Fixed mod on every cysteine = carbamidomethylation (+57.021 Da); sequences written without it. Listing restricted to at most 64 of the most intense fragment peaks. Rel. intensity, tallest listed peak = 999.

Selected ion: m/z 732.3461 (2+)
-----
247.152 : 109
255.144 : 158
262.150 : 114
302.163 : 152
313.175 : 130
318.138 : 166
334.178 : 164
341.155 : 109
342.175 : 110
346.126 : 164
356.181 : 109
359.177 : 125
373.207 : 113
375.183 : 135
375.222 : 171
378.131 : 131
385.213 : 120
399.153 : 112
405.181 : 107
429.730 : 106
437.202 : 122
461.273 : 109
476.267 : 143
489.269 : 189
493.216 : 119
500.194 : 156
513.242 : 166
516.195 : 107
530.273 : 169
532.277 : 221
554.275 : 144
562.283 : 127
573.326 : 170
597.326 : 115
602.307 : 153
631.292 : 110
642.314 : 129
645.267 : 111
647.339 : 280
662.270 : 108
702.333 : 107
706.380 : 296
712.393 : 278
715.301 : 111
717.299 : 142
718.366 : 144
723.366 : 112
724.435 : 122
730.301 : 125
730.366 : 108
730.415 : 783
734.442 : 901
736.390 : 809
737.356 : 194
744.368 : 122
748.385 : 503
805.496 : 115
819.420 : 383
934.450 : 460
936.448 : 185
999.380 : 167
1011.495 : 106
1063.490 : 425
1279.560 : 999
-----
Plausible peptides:
1) AISEEDATTELER [almost certain]
Molecular formula: C59H98N16O27 | Precursor mass error: -0.7 ppm | Bond coverage: 6 of 12 | Measured neutral mass: 1462.678 Da | Order taken from the database: A1-I2, S3-E4, T9-R13
Interpreted peaks: 647.339 = y5, 748.385 = y6 +T, 819.420 = y7 +A, 934.450 = y8 +D, 1063.490 = y9 +E, 1279.560 = y11 +SE, 645.267 = b6, 730.366 = y6-H2O, 631.292 = y11-H2O++, 346.126 = int SEE

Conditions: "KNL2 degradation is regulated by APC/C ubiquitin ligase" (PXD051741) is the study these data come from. The sample material stems from Arabidopsis thaliana. The sample: extract: IgG bead affinity purification, in-gel tryptic digest. Digested with trypsin. Source instrument: maXis.